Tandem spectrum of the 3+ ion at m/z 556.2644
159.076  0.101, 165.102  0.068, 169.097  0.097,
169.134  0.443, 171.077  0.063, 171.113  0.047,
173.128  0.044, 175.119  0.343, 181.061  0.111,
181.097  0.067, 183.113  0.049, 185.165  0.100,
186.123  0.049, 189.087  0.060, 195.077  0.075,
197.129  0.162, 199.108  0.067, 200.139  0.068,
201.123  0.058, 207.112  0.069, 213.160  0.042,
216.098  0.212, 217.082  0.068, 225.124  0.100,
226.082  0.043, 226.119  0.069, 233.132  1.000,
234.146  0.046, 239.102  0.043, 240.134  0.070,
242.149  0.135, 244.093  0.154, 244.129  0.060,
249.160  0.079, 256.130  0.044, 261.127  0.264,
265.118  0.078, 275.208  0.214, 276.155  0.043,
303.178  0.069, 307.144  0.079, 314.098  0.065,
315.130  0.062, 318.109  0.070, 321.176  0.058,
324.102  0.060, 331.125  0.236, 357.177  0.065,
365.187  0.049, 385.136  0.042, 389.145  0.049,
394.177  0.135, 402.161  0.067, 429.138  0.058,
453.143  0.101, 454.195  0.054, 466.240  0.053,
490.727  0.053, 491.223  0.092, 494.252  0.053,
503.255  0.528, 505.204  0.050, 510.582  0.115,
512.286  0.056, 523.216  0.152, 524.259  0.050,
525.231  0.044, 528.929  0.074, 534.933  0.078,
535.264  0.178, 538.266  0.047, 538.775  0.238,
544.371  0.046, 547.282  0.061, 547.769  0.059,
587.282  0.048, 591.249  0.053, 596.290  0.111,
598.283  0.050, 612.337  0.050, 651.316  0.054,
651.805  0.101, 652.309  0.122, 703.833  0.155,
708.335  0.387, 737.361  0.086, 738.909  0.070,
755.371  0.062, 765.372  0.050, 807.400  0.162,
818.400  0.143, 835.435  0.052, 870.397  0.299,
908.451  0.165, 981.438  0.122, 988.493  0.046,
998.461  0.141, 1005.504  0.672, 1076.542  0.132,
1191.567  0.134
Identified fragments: 307.144: y2 | 394.177: y3 | 523.216: y4 | 708.335: y5 | 807.400: y6 | 908.451: y7 | 1005.504: y8 | 503.255: y8++ | 1076.542: y9 | 538.775: y9++ | 1191.567: y10 | 596.290: y10++ | 703.833: y12++ | 261.127: b2 | 591.249: b5 | 505.204: y4-H2O | 494.252: y8-H2O++ | 587.282: y10-H2O++ | 651.316: y11-H2O++ | 651.805: y11-NH3++ | 197.129: b2-CH4SO | 598.283: b6-CH4SO | 233.132: a2 | 534.933: precursor-CH4SO+++ | 169.097: internal AP | 171.113: internal PT-CO | 173.128: internal LS-CO | 181.097: internal PT-H2O | 183.113: internal LS-H2O | 189.087: internal ES-CO | 199.108: internal PT | 201.123: internal LS | 216.098: internal SQ | 217.082: internal ES | 244.093: internal QD | 315.130: internal QDA | 331.125: internal SQD | 402.161: internal SQDA | 612.337: internal PTVK(+57.02)E | 652.309: y11-NH3++ isotope
Match: M(+15.99)LSQDAPTVK(+57.02)ESC(+57.02)K (prob. 90%)
Modified residues: oxidation on M1, carbamidomethylation on K10 and carbamidomethylation on C13
Molecular formula: C67H115N19O26S2
Precursor error: +0.7 ppm
Matched intensity: 55%
Cleavages seen: 10 of 13
Organism: Homo sapiens
Order not shown by the fragments: M1-L2, S3-Q4, C13-K14

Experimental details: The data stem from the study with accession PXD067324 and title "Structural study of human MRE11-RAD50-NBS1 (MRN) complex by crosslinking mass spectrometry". The sample is from Homo sapiens. Proteolysis was carried out with trypsin. The data come from Orbitrap Exploris 480. Fragment m/z values are singly charged equivalents where a charge could be assigned, and as recorded otherwise.